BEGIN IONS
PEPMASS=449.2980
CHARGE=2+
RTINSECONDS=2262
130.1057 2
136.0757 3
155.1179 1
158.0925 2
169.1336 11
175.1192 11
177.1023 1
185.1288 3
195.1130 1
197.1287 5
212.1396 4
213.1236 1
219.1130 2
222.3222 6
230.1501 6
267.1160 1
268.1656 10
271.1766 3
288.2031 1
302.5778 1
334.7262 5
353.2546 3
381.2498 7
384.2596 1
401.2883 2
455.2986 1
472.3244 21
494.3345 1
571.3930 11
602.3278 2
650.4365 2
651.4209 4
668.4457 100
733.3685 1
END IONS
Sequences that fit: {"TKPVALIR": "almost certain, 99%"}
PTMs: none
Molecular formula: C41H76N12O10
Theoretical neutral mass: 896.5807 Da
Precursor error: +0.8 ppm
Share of listed intensity explained: 88%
Backbone bonds with an ion: 6 of 7
Source protein: Pyridoxal phosphate homeostasis protein (KK1_025918, A0A151SBP8)
Protein positions: 44-51
Organism: Cajanus cajan
Neutral mass: 896.581 Da
Peak labels: 175.1192 = y1 | 288.2031 = y2 | 401.2883 = y3 | 472.3244 = y4 | 571.3930 = y5 | 668.4457 = y6 | 334.7262 = y6++ | 230.1501 = b2 | 158.0925 = y1-NH3 | 271.1766 = y2-NH3 | 384.2596 = y3-NH3 | 455.2986 = y4-NH3 | 651.4209 = y6-NH3 | 212.1396 = b2-H2O | 213.1236 = b2-NH3 | 169.1336 = internal PV-CO | 185.1288 = internal AL | 197.1287 = internal PV | 268.1656 = internal PVA | 381.2498 = internal PVAL | 494.3345 = internal PVALI

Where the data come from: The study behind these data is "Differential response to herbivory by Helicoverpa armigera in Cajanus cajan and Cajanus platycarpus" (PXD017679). In terms of species, the sample is from Cajanus cajan. Recorded for this sample: material: leaf. The digestion used trypsin. Data acquired on Q Exactive HF.